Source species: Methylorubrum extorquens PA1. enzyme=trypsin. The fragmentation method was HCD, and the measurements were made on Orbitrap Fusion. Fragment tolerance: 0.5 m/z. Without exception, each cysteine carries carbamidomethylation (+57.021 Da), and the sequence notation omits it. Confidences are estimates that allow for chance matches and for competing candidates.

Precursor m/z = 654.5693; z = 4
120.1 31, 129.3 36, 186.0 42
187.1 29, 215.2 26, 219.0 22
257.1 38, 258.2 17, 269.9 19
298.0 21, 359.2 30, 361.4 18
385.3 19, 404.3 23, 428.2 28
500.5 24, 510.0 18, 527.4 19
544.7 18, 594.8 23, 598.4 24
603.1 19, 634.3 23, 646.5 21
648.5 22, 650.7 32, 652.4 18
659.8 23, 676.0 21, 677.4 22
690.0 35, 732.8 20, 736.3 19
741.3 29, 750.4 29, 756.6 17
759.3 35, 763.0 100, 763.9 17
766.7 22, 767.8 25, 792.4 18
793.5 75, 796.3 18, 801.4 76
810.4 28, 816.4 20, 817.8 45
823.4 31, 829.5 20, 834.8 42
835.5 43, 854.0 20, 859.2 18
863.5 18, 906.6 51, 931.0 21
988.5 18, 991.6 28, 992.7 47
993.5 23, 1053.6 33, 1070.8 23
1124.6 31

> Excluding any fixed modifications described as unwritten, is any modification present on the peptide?
No reportable modification.

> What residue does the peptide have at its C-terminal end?
Lysine (K)

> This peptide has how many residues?
Number of residues: 22.

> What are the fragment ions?
120.1 = immonium F; 215.2 = b2; 385.3 = b6 2+; 634.3 = y6-H2O; 652.4 = y6; 763.0 = y19 3+; 766.7 = y13 2+; 810.4 = y14 2+; 834.8 = y21 3+; 1053.6 = b18 2+

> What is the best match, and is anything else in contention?
ITDPWREVSWEEAINHAASEFK [probable, 95%]

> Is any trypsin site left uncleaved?
Cleavage was missed after R6, for a total of 1.